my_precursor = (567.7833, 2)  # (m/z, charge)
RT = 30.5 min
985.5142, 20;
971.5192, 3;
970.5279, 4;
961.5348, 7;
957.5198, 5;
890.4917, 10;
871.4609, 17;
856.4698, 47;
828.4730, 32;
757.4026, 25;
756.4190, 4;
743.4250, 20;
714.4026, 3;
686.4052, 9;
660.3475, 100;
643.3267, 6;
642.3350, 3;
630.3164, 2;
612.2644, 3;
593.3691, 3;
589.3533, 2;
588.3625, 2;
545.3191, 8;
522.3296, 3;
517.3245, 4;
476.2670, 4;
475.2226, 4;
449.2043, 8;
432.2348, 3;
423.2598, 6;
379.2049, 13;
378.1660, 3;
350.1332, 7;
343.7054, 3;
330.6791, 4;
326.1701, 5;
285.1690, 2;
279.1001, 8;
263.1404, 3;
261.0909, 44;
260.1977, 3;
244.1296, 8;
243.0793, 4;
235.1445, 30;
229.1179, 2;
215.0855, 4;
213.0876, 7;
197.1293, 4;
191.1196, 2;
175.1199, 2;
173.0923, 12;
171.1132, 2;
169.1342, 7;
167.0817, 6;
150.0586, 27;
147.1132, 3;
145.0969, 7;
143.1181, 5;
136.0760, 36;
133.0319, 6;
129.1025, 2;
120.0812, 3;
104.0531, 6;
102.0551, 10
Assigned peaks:
150.0586 y1 +M
279.1001 y2 +E
378.1660 y3 +V
475.2226 y4 +P
285.1690 b2 +RQ
432.2348 b3 +F
545.3191 b4 +L
660.3475 b5 +D
330.6791 b5^2
757.4026 b6 +P
379.2049 b6^2
856.4698 b7 +V
985.5142 b8 +E
261.0909 y2-18
642.3350 b5-18
643.3267 b5-17
517.3245 a4
828.4730 a7
957.5198 a8
169.1342 PV-28 internal
197.1293 PV internal
213.0876 DP internal
229.1179 LD internal
326.1701 LDP internal
102.0551 Imm-E
104.0531 Imm-M
120.0812 Imm-F
ID: RQFLDPVEM, probability 0.99
Formula: C50H79N13O15S
Source protein: F420-dependent methylenetetrahydromethanopterin dehydrogenase (mtd, Q6M099)
Protein positions: 125-133
Protein's organism: Methanococcus maripaludis
Measured neutral mass: 1133.552 Da
Peptide ends: one end was not made by the enzyme

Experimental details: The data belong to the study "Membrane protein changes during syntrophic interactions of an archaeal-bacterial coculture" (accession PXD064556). Species in the dataset: Nitratidesulfovibrio vulgaris str. Hildenborough and Methanococcus maripaludis S2. Experimental condition: treatment: monoculture; material: whole cells; medium: CCMA medium, anaerobic, 37 °C; time: stationary phase. The digestion used trypsin. Instrument: Orbitrap Exploris 480, HCD.